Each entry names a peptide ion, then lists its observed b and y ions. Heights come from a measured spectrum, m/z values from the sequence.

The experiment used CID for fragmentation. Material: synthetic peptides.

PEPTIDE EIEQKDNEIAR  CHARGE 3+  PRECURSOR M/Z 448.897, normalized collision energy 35
175.119	23	y1
180.124	20	y3++
243.134	38	b2
246.156	164	y2
301.666	26	y5++
359.180	278	y6++
359.240	278	y3
372.177	20	b3
372.182	20	b6++
423.227	243	y7++
429.204	26	b7++
487.257	241	y8++
488.283	77	y4
493.725	7	b8++
500.235	2	b4
551.778	999	y9++
602.326	24	y5
608.320	31	y10++
628.330	3	b5
717.353	4	y6
743.357	1	b6
845.448	1	y7
857.400	1	b7

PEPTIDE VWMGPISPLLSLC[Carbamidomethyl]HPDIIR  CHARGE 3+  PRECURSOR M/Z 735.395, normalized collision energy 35
286.155	223	b2
288.203	13	y2
307.187	1	y5++
401.287	9	y3
417.195	47	b3
455.732	3	y7++
474.217	94	b4
512.274	3	y8++
516.314	2	y4
555.790	9	y9++
571.270	5	b5
612.332	5	y10++
613.367	21	y5
668.874	6	y11++
684.354	18	b6
717.400	147	y12++
750.426	17	y6
760.916	84	y13++
771.386	10	b7
796.410	5	b14++
817.458	17	y14++
865.985	589	y15++
894.495	999	y16++
910.456	11	y7
958.992	2	b17++
981.523	15	b9
1023.540	6	y8
1053.055	16	y18++
1094.607	4	b10
1110.572	9	y9
1181.639	2	b11
1223.656	2	y10
1294.723	1	b12
1336.741	1	y11
1433.793	6	y12
1454.753	1	b13
1520.825	1	y13
1633.909	1	y14

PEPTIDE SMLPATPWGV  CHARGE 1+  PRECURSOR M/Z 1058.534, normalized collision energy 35
332.164	1	b3
361.187	20	y3
429.217	6	b4
458.240	615	y4
500.254	7	b5
559.287	111	y5
601.301	162	b6
630.325	2	y6
698.354	18	b7
727.377	999	y7
840.461	315	y8
884.433	124	b8
941.455	120	b9
971.502	4	y9

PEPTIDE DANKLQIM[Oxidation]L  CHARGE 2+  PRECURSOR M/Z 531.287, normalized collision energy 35
187.071	60	b2
215.108	42	b4++
279.137	325	y2
301.114	38	b3
335.680	1	b6++
392.221	461	y3
392.222	461	b7++
429.209	138	b4
438.255	61	y7++
465.739	999	b8++
473.773	11	y8++
520.280	143	y4
542.293	107	b5
633.364	195	y5
670.352	431	b6
761.459	70	y6
783.436	467	b7
875.502	127	y7
930.471	76	b8

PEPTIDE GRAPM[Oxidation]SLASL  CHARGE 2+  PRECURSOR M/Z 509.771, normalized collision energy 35
214.130	34	b2
219.134	399	y2
265.131	1	b5++
285.167	23	b3
290.171	138	y3
365.189	29	b7++
382.220	5	b4
400.708	243	b8++
403.255	26	y4
444.224	999	b9++
481.260	11	y9++
490.287	70	y5
529.255	98	b5
616.287	49	b6
637.323	3	y6
729.371	369	b7
734.375	26	y7
800.408	766	b8
805.412	47	y8
887.440	120	b9

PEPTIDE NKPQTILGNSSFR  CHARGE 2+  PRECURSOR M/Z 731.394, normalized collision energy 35
243.145	48	b2
322.187	7	y2
334.162	1	y6++
340.198	4	b3
398.240	4	b7++
409.219	16	y3
447.246	2	y8++
468.257	12	b4
496.251	37	y4
497.769	8	y9++
527.288	3	b10++
569.304	15	b5
570.804	6	b11++
610.294	542	y5
610.325	542	y11++
644.338	3	b12++
667.316	230	y6
674.373	112	y12++
682.388	79	b6
780.400	281	y7
795.472	62	b7
852.494	11	b8
893.484	102	y8
966.537	14	b9
994.532	160	y9
1053.569	7	b10
1122.590	41	y10
1140.601	6	b11
1219.643	999	y11
1287.669	9	b12
1347.738	1	y12

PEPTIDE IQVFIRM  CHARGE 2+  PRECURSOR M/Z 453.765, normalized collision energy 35
150.058	10	y1
242.150	519	b2
283.660	2	y4++
306.159	59	y2
333.194	2	y5++
341.218	199	b3
379.240	160	b6++
397.223	49	y6++
419.243	47	y3
488.287	20	b4
566.312	369	y4
601.371	24	b5
665.380	999	y5
757.472	39	b6
793.439	30	y6

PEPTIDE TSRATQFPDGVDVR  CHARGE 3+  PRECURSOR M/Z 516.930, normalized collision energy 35
173.098	3	b3++
175.119	6	y1
189.087	3	b2
195.111	1	y3++
259.140	3	b5++
274.187	234	y2
323.169	38	b6++
330.669	1	y6++
345.188	6	b3
379.196	999	y7++
389.214	76	y3
396.704	276	b7++
416.225	10	b4
445.230	87	b8++
452.730	195	y8++
488.283	21	y4
502.743	78	b9++
517.273	1	b5
531.254	22	b10++
545.304	62	y5
567.283	14	y10++
580.788	47	b11++
602.801	8	y11++
638.302	224	b12++
645.331	158	b6
660.331	113	y6
680.852	17	y12++
687.836	4	b13++
724.368	3	y13++
757.384	526	y7
792.400	458	b7
889.453	1	b8
904.452	36	y8
1004.480	2	b9
1032.511	1	y9
1061.501	1	b10

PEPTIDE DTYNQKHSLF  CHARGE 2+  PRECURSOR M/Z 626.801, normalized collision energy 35
217.082	90	b2
279.170	87	y2
366.202	32	y3
380.145	34	b3
380.211	34	y6++
437.233	117	y7++
444.204	73	b7++
487.720	448	b8++
494.188	71	b4
503.261	181	y4
518.764	492	y8++
544.262	999	b9++
569.288	998	y9++
622.247	2	b5
631.356	24	y5
750.342	26	b6
759.415	90	y6
873.458	216	y7
887.401	17	b7
974.433	142	b8
1036.521	75	y8
1087.517	21	b9

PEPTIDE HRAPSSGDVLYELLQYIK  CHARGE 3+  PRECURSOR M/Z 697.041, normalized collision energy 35
212.134	1	y3++
260.197	45	y2
275.148	5	b5++
276.163	8	y4++
294.167	25	b2
347.175	8	b7++
365.204	8	b3
389.247	11	y6++
404.688	356	b8++
423.260	276	y3
454.223	307	b9++
462.257	16	b4
510.765	525	b10++
535.300	147	y8++
549.289	35	b5
551.319	409	y4
591.842	30	y9++
592.296	642	b11++
636.321	51	b6
641.376	72	y10++
656.818	723	b12++
664.403	492	y5
713.360	715	b13++
769.902	999	b14++
770.917	333	y13++
777.487	282	y6
808.370	98	b8
814.432	56	y14++
833.931	832	b15++
862.959	36	y15++
898.477	69	y16++
906.529	338	y7
907.438	350	b9
915.463	483	b16++
976.528	26	y17++
1020.522	112	b10
1069.593	382	y8
1182.677	89	y9
1183.585	91	b11
1281.745	13	y10
1425.712	2	b13
1540.826	1	y13

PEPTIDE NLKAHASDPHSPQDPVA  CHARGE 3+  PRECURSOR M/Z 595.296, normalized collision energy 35
189.123	7	y2
214.137	1	b4++
228.134	10	b2
282.666	4	b5++
286.176	89	y3
318.185	6	b6++
356.229	2	b3
361.701	11	b7++
401.203	24	y4
419.214	164	b8++
427.266	6	b4
474.233	33	y9++
529.262	67	y5
531.746	21	y10++
536.270	56	b10++
564.325	41	b5
575.262	27	y11++
579.786	54	b11++
610.781	16	y12++
626.314	29	y6
628.313	5	b12++
635.362	8	b6
679.310	5	y13++
692.342	138	b13++
713.346	18	y7
714.829	11	y14++
722.394	8	b7
749.855	999	b14++
778.876	16	y15++
798.382	517	b15++
835.418	5	y16++
837.421	74	b8
847.916	172	b16++
850.405	4	y8
934.474	2	b9
947.458	67	y9
1062.485	4	y10
1071.533	3	b10
1149.517	1	y11
1158.565	1	b11

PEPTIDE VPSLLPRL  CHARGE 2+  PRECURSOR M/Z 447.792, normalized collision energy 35
132.102	4	y1
197.128	75	b2
249.674	7	y4++
284.160	19	b3
288.203	4	y2
306.216	1	y5++
349.732	14	y6++
382.245	56	b7++
385.256	129	y3
397.245	34	b4
398.258	999	y7++
498.340	142	y4
510.329	38	b5
607.381	3	b6
611.424	46	y5
698.456	230	y6
763.482	11	b7
795.509	31	y7

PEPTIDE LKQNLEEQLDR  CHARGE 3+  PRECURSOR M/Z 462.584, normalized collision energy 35
175.119	179	y1
202.119	15	y3++
242.186	221	b2
266.148	110	y4++
290.146	815	y2
299.190	132	b5++
330.669	157	y5++
363.711	630	b6++
370.245	76	b3
395.190	152	y6++
403.230	967	y3
428.232	475	b7++
451.733	262	y7++
484.288	175	b4
492.261	374	b8++
508.754	74	y8++
531.289	776	y4
548.803	149	b9++
572.783	383	y9++
597.372	314	b5
606.317	113	b10++
636.831	317	y10++
660.331	999	y5
726.414	309	b6
789.374	211	y6
855.457	106	b7
902.458	4	y7
983.516	28	b8
1016.501	1	y8